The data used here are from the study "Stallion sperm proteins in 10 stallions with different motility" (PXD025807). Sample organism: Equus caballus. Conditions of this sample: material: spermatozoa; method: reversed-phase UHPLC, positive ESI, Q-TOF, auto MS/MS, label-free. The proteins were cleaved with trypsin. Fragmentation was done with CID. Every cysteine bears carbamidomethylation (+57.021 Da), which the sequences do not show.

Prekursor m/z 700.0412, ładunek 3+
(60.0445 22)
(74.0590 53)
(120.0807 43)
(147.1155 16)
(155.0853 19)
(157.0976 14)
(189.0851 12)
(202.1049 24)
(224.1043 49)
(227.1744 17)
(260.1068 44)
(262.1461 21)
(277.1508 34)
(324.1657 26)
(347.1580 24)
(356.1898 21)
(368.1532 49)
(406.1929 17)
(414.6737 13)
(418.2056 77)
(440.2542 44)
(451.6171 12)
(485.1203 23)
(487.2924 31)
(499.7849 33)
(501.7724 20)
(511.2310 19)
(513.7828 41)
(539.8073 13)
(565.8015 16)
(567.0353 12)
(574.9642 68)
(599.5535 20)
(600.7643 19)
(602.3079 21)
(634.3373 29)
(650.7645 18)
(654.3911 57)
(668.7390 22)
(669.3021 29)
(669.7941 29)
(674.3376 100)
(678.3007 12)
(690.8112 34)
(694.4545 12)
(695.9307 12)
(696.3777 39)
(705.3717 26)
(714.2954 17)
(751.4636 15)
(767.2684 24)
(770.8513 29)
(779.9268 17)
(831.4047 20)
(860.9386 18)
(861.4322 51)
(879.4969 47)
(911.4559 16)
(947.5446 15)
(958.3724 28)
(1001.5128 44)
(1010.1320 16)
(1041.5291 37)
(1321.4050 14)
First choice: LRAEPALQFAGPSAMAPSRK - 90%
Modifications: none
Calculated mass: 2097.1153 Da
Matched intensity: 27%
Protein: Triosephosphate isomerase (TPI1, F6TZS9)
Taxon: Equus caballus
Labelled peaks: 674.3376 [y13^2]; 74.0590 [y1^2]; 879.4969 [b8]; 1001.5128 [y10]; 440.2542 [b8^2]; 120.0807 [Imm-F]; 513.7828 [b9^2]; 696.3777 [b14-18^2]; 487.2924 [y4]; 705.3717 [b14^2]; 60.0445 [Imm-S]